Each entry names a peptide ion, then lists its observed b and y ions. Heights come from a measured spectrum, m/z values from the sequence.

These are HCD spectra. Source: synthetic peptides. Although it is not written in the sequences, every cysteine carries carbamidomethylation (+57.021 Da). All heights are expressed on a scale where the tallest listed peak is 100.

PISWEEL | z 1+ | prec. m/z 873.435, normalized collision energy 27
> 132.102	13 <y1>
> 211.144	37 <b2>
> 298.176	89 <b3>
> 484.255	49 <b4>
> 613.298	78 <b5>
> 663.298	23 <y5>
> 742.341	100 <b6>

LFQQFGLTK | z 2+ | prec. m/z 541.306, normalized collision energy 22
> 147.113	8 <y1>
> 248.160	18 <y2>
> 261.160	85 <b2>
> 361.245	4 <y3>
> 389.218	21 <b3>
> 411.229	68 <y7++>
> 418.266	20 <y4>
> 484.764	53 <y8++>
> 517.277	7 <b4>
> 565.334	25 <y5>
> 664.345	4 <b5>
> 693.393	38 <y6>
> 721.367	2 <b6>
> 821.452	100 <y7>
> 834.451	3 <b7>
> 935.499	2 <b8>
> 968.520	16 <y8>

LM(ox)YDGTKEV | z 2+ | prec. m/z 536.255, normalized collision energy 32
> 118.086	14 <y1>
> 247.129	5 <y2>
> 261.127	98 <b2>
> 375.224	42 <y3>
> 424.190	7 <b3>
> 476.271	7 <y4>
> 477.715	5 <b8++>
> 479.713	11 <y8++>
> 533.293	42 <y5>
> 539.217	7 <b4>
> 596.238	2 <b5>
> 648.320	41 <y6>
> 697.286	4 <b6>
> 811.383	100 <y7>
> 825.381	2 <b7>
> 954.424	3 <b8>
> 958.419	25 <y8>

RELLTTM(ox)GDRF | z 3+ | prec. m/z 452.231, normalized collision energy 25
> 166.086	17 <y1>
> 256.663	1 <b4++>
> 286.151	3 <b2>
> 307.187	8 <b5++>
> 321.139	16 <y5++>
> 322.187	7 <y2>
> 371.663	31 <y6++>
> 399.235	42 <b3>
> 431.229	22 <b7++>
> 437.214	7 <y3>
> 494.236	100 <y4>
> 512.319	70 <b4>
> 613.367	39 <b5>
> 641.271	80 <y5>
> 714.414	18 <b6>
> 742.319	34 <y6>
> 843.367	8 <y7>

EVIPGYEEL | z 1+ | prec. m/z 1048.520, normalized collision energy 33
> 132.102	4 <y1>
> 229.118	17 <b2>
> 261.145	4 <y2>
> 342.202	2 <b3>
> 390.187	3 <y3>
> 553.250	2 <y4>
> 610.272	1 <y5>
> 707.325	100 <y6>
> 820.409	7 <y7>

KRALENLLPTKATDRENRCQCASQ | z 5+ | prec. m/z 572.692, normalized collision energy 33
> 147.076	80 <y1>
> 234.108	28 <y2>
> 235.166	1 <b4++>
> 285.203	3 <b2>
> 299.687	4 <b5++>
> 356.709	20 <b6++>
> 413.251	100 <b7++>
> 445.942	1 <b12+++>
> 469.325	4 <b4>
> 469.793	40 <b8++>
> 518.319	2 <b9++>
> 568.843	2 <b10++>
> 575.258	1 <y14+++>
> 598.367	8 <b5>
> 641.292	18 <y16+++>
> 654.780	3 <y10++>
> 678.986	1 <y17+++>
> 712.410	15 <b6>
> 762.818	6 <y12++>
> 798.336	15 <y13++>
> 825.494	27 <b7>
> 862.384	9 <y14++>
> 912.907	6 <y15++>
> 938.578	13 <b8>
> 961.434	7 <y16++>

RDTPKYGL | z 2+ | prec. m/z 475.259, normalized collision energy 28
> 132.102	6 <y1>
> 189.123	20 <y2>
> 272.135	9 <b2>
> 299.669	10 <b5++>
> 352.187	23 <y3>
> 373.183	20 <b3>
> 381.201	56 <b6++>
> 409.711	37 <b7++>
> 470.236	2 <b4>
> 480.282	4 <y4>
> 577.334	7 <y5>
> 598.331	100 <b5>
> 678.382	4 <y6>
> 761.394	14 <b6>
> 793.409	1 <y7>
> 818.416	3 <b7>

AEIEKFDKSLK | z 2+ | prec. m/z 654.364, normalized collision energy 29
> 147.113	33 <y1>
> 201.087	74 <b2>
> 260.197	17 <y2>
> 314.171	31 <b3>
> 347.229	25 <y3>
> 433.261	15 <y7++>
> 443.214	16 <b4>
> 475.324	37 <y4>
> 497.782	25 <y8++>
> 524.769	4 <b9++>
> 554.324	100 <y9++>
> 571.309	6 <b5>
> 581.311	11 <b10++>
> 590.351	24 <y5>
> 618.845	23 <y10++>
> 718.377	13 <b6>
> 737.419	66 <y6>
> 833.404	38 <b7>
> 865.514	67 <y7>
> 994.557	76 <y8>
> 1048.531	10 <b9>
> 1107.641	35 <y9>
> 1161.615	28 <b10>

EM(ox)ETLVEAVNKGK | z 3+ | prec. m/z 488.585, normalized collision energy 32
> 147.113	22 <y1>
> 204.134	16 <y2>
> 223.640	3 <y4++>
> 273.174	7 <y5++>
> 277.085	15 <b2>
> 308.692	16 <y6++>
> 332.229	17 <y3>
> 373.214	12 <y7++>
> 406.128	5 <b3>
> 422.748	26 <y8++>
> 446.272	61 <y4>
> 479.290	13 <y9++>
> 507.176	12 <b4>
> 529.814	17 <y10++>
> 545.341	45 <y5>
> 594.335	26 <y11++>
> 616.378	86 <y6>
> 620.260	17 <b5>
> 719.328	8 <b6>
> 745.420	100 <y7>
> 844.489	34 <y8>
> 957.573	8 <y9>